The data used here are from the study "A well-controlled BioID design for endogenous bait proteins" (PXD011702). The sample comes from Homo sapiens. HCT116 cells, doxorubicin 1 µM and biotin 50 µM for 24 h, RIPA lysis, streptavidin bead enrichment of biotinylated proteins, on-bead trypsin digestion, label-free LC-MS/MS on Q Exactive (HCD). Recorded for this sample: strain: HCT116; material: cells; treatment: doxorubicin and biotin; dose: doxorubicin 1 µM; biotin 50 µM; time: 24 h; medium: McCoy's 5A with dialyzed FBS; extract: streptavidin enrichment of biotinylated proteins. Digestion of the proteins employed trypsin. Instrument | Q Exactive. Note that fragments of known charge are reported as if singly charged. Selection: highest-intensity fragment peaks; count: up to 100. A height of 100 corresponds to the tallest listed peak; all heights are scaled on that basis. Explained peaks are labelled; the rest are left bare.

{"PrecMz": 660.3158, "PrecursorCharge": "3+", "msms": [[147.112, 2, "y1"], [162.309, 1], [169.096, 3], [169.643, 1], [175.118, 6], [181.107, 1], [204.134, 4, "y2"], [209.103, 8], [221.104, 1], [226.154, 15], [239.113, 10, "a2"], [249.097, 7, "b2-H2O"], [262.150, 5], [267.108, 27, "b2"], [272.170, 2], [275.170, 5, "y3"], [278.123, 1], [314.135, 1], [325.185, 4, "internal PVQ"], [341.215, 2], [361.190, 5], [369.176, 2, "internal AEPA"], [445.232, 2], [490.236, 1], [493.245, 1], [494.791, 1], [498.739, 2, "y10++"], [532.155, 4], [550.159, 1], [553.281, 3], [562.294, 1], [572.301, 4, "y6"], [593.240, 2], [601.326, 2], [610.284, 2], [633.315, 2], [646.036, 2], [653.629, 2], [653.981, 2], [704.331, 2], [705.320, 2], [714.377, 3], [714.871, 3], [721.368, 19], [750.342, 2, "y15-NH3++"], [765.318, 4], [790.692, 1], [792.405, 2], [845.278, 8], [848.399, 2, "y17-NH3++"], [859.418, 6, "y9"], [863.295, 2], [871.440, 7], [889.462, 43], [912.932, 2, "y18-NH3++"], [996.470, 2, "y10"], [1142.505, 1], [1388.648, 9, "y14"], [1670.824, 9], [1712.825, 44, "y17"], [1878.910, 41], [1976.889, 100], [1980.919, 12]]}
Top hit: HEPVQPSAHHSAEPAEAGK
Chance of being right: 0.90
Elemental formula: C84H127N27O29 | Calculated mass: 1977.9293 Da | Mass error: -1.9 ppm | Share of listed intensity explained: 29% | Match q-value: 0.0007 | Source protein: Methyl-CpG-binding protein 2 (MECP2, P51608) | Taxon: Homo sapiens | Stretches of unproven order: H1-E2, P3-Q5, P6-H9, S11-E13, P14-E16